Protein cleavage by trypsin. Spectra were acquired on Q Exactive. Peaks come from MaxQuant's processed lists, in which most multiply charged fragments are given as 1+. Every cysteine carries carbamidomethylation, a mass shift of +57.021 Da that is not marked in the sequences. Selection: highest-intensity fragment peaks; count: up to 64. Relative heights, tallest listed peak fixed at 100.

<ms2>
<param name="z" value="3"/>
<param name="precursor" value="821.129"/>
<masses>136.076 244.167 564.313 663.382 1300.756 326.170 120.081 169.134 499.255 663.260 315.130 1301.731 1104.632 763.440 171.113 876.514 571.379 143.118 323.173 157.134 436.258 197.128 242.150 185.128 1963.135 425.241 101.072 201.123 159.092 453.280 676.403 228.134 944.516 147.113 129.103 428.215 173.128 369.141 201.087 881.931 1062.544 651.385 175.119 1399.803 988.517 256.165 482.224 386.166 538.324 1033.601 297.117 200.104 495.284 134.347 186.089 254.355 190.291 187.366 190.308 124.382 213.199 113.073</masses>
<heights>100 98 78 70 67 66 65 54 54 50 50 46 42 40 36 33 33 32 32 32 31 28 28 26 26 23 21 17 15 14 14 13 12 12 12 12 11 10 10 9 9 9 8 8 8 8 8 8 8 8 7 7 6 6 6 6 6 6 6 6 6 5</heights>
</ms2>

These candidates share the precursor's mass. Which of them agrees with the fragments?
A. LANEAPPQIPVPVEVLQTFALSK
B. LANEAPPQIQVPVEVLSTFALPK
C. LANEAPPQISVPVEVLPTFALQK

It's B: LANEAPPQIQVPVEVLSTFALPK.

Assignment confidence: 99%
Ion assignments: 147.113 y1; 244.167 y2; 676.403 y6; 763.440 y7; 876.514 y8; 1104.632 y10; 1300.756 y12; 1399.803 y13; 1963.135 y18; 185.128 b2; 428.215 b4; 499.255 b5; 129.103 y1-18; 482.224 b5-17; 157.134 a2; 297.117 ANE-18 internal; 315.130 ANE internal; 323.173 PPQ internal; 326.170 PVE internal; 386.166 ANEA internal; 425.241 VPVE internal; 436.258 PPQI internal; 538.324 PVEVL internal; 564.313 PPQIQ internal; 663.382 PPQIQV internal; 101.072 imm Q; 120.081 imm F